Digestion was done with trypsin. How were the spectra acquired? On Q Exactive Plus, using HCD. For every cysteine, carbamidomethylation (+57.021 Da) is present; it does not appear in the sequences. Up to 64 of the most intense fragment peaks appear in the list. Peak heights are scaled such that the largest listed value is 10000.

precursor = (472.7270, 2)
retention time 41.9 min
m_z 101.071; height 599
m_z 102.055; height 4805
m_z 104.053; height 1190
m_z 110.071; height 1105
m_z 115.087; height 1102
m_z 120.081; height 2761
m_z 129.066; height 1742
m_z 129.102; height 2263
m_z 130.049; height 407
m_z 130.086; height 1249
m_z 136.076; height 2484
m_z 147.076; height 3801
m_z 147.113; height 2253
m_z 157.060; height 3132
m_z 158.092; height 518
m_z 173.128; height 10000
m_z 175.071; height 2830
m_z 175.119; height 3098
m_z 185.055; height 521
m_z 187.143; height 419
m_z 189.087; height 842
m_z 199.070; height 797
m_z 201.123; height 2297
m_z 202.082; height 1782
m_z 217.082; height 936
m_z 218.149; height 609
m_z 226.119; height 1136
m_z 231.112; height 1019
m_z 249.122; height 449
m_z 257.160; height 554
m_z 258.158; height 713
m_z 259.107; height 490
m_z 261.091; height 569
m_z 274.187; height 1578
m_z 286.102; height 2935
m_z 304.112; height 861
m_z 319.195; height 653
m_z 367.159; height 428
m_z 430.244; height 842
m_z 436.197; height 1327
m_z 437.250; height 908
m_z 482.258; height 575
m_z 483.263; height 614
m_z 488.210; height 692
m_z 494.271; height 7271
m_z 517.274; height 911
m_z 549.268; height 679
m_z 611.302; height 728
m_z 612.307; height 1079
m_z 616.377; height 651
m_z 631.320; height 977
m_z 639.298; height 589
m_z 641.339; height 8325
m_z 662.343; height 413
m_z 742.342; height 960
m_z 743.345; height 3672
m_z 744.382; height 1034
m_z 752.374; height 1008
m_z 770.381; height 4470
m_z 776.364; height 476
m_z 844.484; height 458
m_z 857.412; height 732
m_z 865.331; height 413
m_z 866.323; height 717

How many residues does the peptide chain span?
8 residues long.

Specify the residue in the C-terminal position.
It is arginine (R).

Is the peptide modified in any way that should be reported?
The answer is no.

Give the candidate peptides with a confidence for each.
SSEFGYVR [very strong, 99%]

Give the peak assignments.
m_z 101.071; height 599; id none
m_z 102.055; height 4805; id imm. E
m_z 104.053; height 1190; id none
m_z 110.071; height 1105; id none
m_z 115.087; height 1102; id none
m_z 120.081; height 2761; id imm. F
m_z 129.066; height 1742; id none
m_z 129.102; height 2263; id none
m_z 130.049; height 407; id none
m_z 130.086; height 1249; id none
m_z 136.076; height 2484; id imm. Y
m_z 147.076; height 3801; id a2
m_z 147.113; height 2253; id none
m_z 157.060; height 3132; id b2-18
m_z 158.092; height 518; id y1-17
m_z 173.128; height 10000; id none
m_z 175.071; height 2830; id b2
m_z 175.119; height 3098; id y1
m_z 185.055; height 521; id none
m_z 187.143; height 419; id none
m_z 189.087; height 842; id int SE-28
m_z 199.070; height 797; id int SE-18
m_z 201.123; height 2297; id none
m_z 202.082; height 1782; id none
m_z 217.082; height 936; id int SE
m_z 218.149; height 609; id none
m_z 226.119; height 1136; id none
m_z 231.112; height 1019; id none
m_z 249.122; height 449; id none
m_z 257.160; height 554; id y2-17
m_z 258.158; height 713; id none
m_z 259.107; height 490; id none
m_z 261.091; height 569; id none
m_z 274.187; height 1578; id y2
m_z 286.102; height 2935; id b3-18
m_z 304.112; height 861; id b3
m_z 319.195; height 653; id none
m_z 367.159; height 428; id none
m_z 430.244; height 842; id none
m_z 436.197; height 1327; id none
m_z 437.250; height 908; id y3
m_z 482.258; height 575; id none
m_z 483.263; height 614; id none
m_z 488.210; height 692; id none
m_z 494.271; height 7271; id y4
m_z 517.274; height 911; id none
m_z 549.268; height 679; id none
m_z 611.302; height 728; id none
m_z 612.307; height 1079; id none
m_z 616.377; height 651; id none
m_z 631.320; height 977; id none
m_z 639.298; height 589; id none
m_z 641.339; height 8325; id y5
m_z 662.343; height 413; id none
m_z 742.342; height 960; id none
m_z 743.345; height 3672; id none
m_z 744.382; height 1034; id none
m_z 752.374; height 1008; id y6-18
m_z 770.381; height 4470; id y6
m_z 776.364; height 476; id none
m_z 844.484; height 458; id none
m_z 857.412; height 732; id y7
m_z 865.331; height 413; id none
m_z 866.323; height 717; id none

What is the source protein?
Purple acid phosphatase (AXG93_4343s1190, A0A176VVN2), residues 548 to 555.

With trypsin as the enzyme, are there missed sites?
There are none.

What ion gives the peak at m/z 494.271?
The m/z 494.271 peak is y4, meaning the last 4 residues (GYVR), charge 1+.

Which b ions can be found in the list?
b2 and b3.